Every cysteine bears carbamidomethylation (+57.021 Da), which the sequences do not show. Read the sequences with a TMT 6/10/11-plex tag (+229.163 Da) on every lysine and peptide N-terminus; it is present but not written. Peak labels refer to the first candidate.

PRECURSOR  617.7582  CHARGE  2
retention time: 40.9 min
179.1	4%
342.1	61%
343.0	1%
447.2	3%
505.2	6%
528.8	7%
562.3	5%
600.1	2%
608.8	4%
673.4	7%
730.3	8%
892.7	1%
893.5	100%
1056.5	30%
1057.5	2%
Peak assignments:
179.1  y(1) +C
342.1  y(2) +Y
562.3  y(4) +GY
673.4  b(4)
893.5  b(6) +GY
1056.5  b(7) +Y
608.8  parent-H2O 2+
1057.5  b(7) M+1
Shortlist: {"CDPAGYYC": 0.99}
Molecular formula: C50[13C]4H76N11[15N]O17S2; Mass error: +1.7 ppm; Bonds covered: 3 of 7; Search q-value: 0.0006; Protein match: Proteasome subunit alpha type-6 (PSMA6, P60900); Protein positions: 154-161; Species: Homo sapiens

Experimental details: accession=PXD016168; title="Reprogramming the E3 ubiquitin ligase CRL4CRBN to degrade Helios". The sample was taken from Homo sapiens. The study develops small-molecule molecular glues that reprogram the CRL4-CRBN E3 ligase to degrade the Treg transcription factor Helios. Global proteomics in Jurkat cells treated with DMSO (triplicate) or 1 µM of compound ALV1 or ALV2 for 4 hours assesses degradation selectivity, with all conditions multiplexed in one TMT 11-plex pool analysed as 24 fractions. Experimental condition: run type: fraction series; strain: Jurkat; material: cells; health: T-cell acute lymphoblastic leukemia cell line; time: 4 hours; tmt channels: vehicle (DMSO) x3, ALV1 1 µM, ALV2 1 µM; fraction: 8. The protease here was trypsin. Note that the data were acquired on Orbitrap Fusion Lumos with CID fragmentation. MS2 resolution: low (0.5 m/z tolerance).